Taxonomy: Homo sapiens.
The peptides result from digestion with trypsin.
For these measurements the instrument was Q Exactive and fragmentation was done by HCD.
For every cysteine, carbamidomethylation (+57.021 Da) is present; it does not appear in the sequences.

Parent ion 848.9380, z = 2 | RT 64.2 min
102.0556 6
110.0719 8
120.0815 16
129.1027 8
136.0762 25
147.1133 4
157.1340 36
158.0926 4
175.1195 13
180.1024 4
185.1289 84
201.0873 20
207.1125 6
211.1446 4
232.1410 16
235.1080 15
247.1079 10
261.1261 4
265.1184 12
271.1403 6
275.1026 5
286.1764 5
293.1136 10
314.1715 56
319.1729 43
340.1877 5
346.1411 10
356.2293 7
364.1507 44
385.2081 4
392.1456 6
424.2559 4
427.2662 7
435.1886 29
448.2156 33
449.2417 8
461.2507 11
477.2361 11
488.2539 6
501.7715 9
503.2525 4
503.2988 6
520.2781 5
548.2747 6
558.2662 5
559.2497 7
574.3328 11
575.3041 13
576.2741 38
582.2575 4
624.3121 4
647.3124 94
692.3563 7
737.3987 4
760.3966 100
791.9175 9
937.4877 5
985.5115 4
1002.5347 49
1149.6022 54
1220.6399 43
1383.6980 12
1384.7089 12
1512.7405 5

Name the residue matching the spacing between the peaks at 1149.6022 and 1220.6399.
The match is alanine (A): gap 71.0377, residue mass 71.0371.

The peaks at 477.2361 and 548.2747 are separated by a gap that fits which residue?
A residue mass of 71.0371, that of alanine (A), matches the observed gap of 71.0386.

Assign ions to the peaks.
y1 at 175.1195, y2 at 232.1410, y3 at 319.1729, y4 at 448.2156, y5 at 576.2741, y6 at 647.3124, y7 at 760.3966, y8 at 1002.5347, y8^2+ at 501.7715, y9 at 1149.6022, y9^2+ at 575.3041, y10 at 1220.6399, y11 at 1383.6980, y11^2+ at 692.3563, y12 at 1512.7405, b2 at 185.1289, b3 at 314.1715, b4 at 477.2361, b5 at 548.2747, b7 at 937.4877, y1-17 at 158.0926, y5-18 at 558.2662, y5-17 at 559.2497, y8-17 at 985.5115, a2 at 157.1340, a3 at 286.1764, a4 at 449.2417, a5 at 520.2781, AE internal at 201.0873, YA-28 internal at 207.1125, YA internal at 235.1080, EY-28 internal at 265.1184, EY-18 internal at 275.1026, EY internal at 293.1136, AEY-18 internal at 346.1411, K(gg)L internal at 356.2293, AEY internal at 364.1507, K(gg)LA internal at 427.2662, AEYA internal at 435.1886, AFK(gg) internal at 461.2507, FK(gg)L internal at 503.2988, AFK(gg)L internal at 574.3328, YAFK(gg) internal at 624.3121, imm E at 102.0556, imm F at 120.0815, imm Y at 136.0762, y11 13C at 1384.7089

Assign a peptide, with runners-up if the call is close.
IAEYAFK(gg)LAQESGR
Confidence: almost certain, 99%

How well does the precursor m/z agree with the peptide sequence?
Expected m/z 848.9363; deviation +2.0 ppm.

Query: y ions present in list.
y1, y2, y3, y4, y5, y6, y7, y8, y9, y10, y11 and y12.

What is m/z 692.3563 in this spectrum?
That's y11^2+ at m/z 692.3563, in other words the last 11 residues (YAFKLAQESGR), charge 2+.